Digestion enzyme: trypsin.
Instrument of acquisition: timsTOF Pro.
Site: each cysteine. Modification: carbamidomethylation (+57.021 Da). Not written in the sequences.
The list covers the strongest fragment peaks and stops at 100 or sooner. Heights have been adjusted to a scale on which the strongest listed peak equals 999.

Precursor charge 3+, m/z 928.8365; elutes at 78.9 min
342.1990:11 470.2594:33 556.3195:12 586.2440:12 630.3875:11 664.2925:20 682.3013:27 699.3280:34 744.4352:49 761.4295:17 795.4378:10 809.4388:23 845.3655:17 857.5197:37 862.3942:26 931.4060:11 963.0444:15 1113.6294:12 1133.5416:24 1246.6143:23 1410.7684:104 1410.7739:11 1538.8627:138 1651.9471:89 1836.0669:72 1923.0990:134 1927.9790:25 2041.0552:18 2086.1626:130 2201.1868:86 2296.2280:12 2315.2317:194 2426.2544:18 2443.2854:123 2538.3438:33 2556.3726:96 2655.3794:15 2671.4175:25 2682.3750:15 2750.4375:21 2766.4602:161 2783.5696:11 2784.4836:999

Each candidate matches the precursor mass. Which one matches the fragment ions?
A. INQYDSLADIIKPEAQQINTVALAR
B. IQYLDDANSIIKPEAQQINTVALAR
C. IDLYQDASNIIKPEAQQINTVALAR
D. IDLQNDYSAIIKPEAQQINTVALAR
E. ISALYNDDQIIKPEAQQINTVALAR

D (IDLQNDYSAIIKPEAQQINTVALAR). The number of matched b and y ions is 13 for A, 13 for B, 16 for C, 23 for D and 13 for E.

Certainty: confident, 99%
Fragment annotation: y6 at 630.3875 | y7 at 744.4352 | y8 at 857.5197 | y10 at 1113.6294 | y13 at 1410.7684 | y14 at 1538.8627 | y15 at 1651.9471 | y17 at 1836.0669 | y18 at 1923.0990 | y19 at 2086.1626 | y20 at 2201.1868 | y21 at 2315.2317 | y22 at 2443.2854 | y23 at 2556.3726 | y24 at 2671.4175 | b3 at 342.1990 | b4 at 470.2594 | b6 at 699.3280 | b7 at 862.3942 | b10 at 1133.5416 | b17 at 1927.9790 | b18 at 2041.0552 | b22 at 2426.2544 | y23-H2O at 2538.3438 | b6-NH3 at 682.3013 | b7-NH3 at 845.3655 | b8-H2O at 931.4060 | precursor at 2784.4836